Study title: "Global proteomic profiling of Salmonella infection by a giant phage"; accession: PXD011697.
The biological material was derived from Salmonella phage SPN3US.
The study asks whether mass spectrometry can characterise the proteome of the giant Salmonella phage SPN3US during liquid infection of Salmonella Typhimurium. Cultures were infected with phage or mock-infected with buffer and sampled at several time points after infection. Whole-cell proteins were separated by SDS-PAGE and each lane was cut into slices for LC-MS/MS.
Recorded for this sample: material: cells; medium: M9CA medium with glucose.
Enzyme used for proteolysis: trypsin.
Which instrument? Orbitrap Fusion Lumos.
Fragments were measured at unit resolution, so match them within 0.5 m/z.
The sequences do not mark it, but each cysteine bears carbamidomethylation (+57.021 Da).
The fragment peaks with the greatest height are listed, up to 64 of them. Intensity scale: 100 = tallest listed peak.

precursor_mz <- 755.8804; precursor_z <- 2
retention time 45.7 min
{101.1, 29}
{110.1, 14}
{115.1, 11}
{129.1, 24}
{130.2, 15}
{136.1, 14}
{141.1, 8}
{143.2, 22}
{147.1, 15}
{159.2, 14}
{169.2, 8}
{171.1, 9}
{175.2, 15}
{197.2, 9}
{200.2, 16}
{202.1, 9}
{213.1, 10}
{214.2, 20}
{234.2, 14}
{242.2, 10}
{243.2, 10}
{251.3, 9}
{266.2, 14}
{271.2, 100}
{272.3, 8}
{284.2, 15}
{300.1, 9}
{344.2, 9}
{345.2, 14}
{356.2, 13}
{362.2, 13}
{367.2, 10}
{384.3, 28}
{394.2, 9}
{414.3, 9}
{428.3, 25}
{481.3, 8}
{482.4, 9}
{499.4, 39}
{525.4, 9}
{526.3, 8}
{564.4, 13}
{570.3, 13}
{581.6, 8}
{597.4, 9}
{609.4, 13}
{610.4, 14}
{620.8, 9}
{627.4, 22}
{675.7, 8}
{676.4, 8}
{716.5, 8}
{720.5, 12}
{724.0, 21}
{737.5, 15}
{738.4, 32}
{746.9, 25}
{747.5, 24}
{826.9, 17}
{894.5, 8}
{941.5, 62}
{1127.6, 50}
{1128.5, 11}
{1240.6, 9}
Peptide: AAQIWWQQHQSK
Confidence in the match: 99%
Mods: none | Chemical formula: C69H99N21O18 | Monoisotopic mass: 1509.7477 Da | Backbone bonds with an ion: 10 of 11 | Precursor neutral mass: 1509.746 Da | Order not shown by the fragments: W6-Q7
Peak labels: 147.1 y1, 234.2 y2, 362.2 y3, 499.4 y4, 627.4 y5, 941.5 y7, 1127.6 y8, 564.4 y8++, 1240.6 y9, 720.5 y11++, 143.2 b2, 271.2 b3, 384.3 b4, 570.3 b5, 129.1 y1-H2O, 344.2 y3-H2O, 345.2 y3-NH3, 481.3 y4-H2O, 675.7 y10-H2O++, 367.2 b4-NH3, 115.1 a2, 356.2 a4, 738.4 b6-H2O or y6-NH3, 746.9 precursor-H2O++, 110.1 imm. H, 159.2 imm. W, 1128.5 y8 iso1